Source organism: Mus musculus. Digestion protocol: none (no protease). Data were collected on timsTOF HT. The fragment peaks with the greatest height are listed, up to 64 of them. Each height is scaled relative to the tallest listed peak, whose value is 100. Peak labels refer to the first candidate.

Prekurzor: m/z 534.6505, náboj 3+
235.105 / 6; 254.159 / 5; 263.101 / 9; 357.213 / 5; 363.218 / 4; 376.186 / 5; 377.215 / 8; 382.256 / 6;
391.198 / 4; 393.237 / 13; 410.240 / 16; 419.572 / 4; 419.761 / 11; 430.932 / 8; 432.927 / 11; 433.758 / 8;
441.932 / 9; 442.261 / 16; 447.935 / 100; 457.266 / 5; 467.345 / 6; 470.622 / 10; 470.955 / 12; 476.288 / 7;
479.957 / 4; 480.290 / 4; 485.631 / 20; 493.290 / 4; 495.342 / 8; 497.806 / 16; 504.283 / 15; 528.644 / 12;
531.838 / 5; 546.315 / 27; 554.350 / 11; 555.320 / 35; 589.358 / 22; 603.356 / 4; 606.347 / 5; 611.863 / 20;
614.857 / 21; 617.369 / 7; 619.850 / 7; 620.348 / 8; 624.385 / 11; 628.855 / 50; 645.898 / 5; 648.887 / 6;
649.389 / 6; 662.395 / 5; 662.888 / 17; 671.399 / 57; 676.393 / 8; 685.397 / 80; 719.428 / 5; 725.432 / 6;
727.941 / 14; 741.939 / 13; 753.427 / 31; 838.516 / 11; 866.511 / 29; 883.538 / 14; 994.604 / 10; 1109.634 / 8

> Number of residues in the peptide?
Peptide length = 13 residues.

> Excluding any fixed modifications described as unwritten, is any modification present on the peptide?
No modification to report.

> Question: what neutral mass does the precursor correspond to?
That works out to 1600.930 Da: (m/z − 1.00728) × 3.

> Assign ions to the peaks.
254.159: b2, 382.256: b3, 495.342: b4, 624.385: b5, 753.427: b6, 377.215: b6(2+), 866.511: b7, 433.758: b7(2+), 994.604: b8, 497.806: b8(2+), 1109.634: b9, 555.320: b9(2+), 628.855: b10(2+), 685.397: b11(2+), 741.939: b12(2+), 546.315: b9-18(2+), 619.850: b10-18(2+), 676.393: b11-18(2+), 467.345: a4, 725.432: a6, 838.516: a7, 528.644: parent-18(3+), 263.101: int(DF), 357.213: int(IKD), 376.186: int(DFL), 391.198: int(KDF), 504.283: int(IKDF), 620.348: b10-18(2+) 13C

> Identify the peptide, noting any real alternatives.
PRKIEEIKDFLLT, probability 0.99

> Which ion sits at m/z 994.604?
The peak at m/z 994.604 is assigned to b8, which represents the first 8 residues (PRKIEEIK), charge 1+.

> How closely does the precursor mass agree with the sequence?
The expected m/z is 534.6469, making the error +6.8 ppm.

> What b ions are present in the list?
b2, b3, b4, b5, b6, b7, b8, b9, b10, b11 and b12.

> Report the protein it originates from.
Large ribosomal subunit protein eL38 (Rpl38, Q9JJI8), residues 2 to 14.